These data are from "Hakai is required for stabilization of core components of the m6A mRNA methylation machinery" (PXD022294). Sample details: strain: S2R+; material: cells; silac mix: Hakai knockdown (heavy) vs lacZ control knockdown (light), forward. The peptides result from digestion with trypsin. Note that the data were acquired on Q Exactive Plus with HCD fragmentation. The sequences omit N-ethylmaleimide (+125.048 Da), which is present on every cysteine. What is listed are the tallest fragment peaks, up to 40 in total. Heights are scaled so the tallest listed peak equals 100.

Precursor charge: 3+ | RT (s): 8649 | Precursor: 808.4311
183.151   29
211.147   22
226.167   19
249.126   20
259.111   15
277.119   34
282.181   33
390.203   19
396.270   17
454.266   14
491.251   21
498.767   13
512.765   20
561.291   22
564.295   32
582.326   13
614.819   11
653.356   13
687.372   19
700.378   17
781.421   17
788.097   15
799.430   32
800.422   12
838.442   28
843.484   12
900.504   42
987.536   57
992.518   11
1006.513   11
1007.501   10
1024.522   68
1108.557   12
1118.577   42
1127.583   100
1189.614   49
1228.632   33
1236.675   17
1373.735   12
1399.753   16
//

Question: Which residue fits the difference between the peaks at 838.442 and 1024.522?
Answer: It works out to 186.080, which fits tryptophan (W) (residue mass 186.079).

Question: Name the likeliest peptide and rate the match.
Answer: {"APTAIQAQGWPIAMSGSNFVGIAK(+8.01)": "98%"}

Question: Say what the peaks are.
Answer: int. PI-CO 183.151, int. PI 211.147, y2 226.167, int. PIA 282.181, y4 396.270, b5 454.266, b6 582.326, b7 653.356, y14++ 700.378, b8 781.421, b9 838.442, y8 843.484, y9 900.504, y10 987.536, b10-H2O 1006.513, b10-NH3 1007.501, b10 1024.522, y11 1118.577, y12 1189.614, y14 1399.753

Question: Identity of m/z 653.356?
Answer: m/z: 653.356 | Ion: b7 | Description: the first 7 residues (APTAIQA), charge 1+

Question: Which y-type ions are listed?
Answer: y2, y4, y8, y9, y10, y11, y12 and y14.

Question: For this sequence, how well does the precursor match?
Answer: A theoretical m/z of 808.4259 puts the error at +6.4 ppm.